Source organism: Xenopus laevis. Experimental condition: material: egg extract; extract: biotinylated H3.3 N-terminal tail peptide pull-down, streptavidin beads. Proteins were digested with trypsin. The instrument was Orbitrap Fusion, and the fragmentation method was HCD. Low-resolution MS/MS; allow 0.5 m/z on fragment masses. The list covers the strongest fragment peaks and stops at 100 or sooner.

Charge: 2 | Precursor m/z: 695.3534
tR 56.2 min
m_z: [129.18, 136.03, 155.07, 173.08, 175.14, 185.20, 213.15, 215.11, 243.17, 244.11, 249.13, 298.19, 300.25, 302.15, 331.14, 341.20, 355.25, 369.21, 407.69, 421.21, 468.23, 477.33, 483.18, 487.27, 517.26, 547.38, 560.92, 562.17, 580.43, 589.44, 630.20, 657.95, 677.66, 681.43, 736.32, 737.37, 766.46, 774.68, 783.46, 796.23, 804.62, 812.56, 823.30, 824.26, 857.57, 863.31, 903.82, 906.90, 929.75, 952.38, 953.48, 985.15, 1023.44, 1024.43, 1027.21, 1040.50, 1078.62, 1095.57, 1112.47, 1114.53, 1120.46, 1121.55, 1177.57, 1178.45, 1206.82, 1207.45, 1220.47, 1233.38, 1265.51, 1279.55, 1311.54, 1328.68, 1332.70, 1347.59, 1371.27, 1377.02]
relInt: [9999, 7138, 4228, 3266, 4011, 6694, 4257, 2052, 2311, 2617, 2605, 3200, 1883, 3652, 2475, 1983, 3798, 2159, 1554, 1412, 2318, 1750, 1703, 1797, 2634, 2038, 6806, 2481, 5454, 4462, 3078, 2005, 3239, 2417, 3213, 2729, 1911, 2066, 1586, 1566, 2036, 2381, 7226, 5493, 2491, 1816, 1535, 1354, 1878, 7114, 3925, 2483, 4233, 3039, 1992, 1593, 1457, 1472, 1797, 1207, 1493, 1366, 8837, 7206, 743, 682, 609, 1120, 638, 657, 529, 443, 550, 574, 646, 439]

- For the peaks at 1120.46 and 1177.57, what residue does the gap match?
  The difference is 57.11, which corresponds to glycine (G), residue mass 57.02.

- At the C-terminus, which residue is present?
  Arginine, R.

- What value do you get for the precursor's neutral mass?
  The expression (m/z − 1.00728) × 2 evaluates to 1388.692 Da.

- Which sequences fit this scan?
  VLGPAESDDFLAR, 99%

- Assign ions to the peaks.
  1177.57 (y11+); 823.30 (y7+); 1178.45 (y11+ iso1); 952.38 (y8+); 560.92 (y10++); 185.20 (a2+); 589.44 (y11++); 213.15 (b2+); 1023.44 (y9+); 175.14 (y1+); 953.48 (y8+ iso1); 736.32 (y6+); 1024.43 (y9+ iso1); 341.20 (y3-H2O+); 1120.46 (y10+); 421.21 (b5-NH3+)

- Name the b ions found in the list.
  b2.

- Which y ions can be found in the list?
  y1, y6, y7, y8, y9, y10 and y11.

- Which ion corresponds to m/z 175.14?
  It is y1+ at m/z 175.14: the last residue (R), charge 1+.

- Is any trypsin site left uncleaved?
  Zero.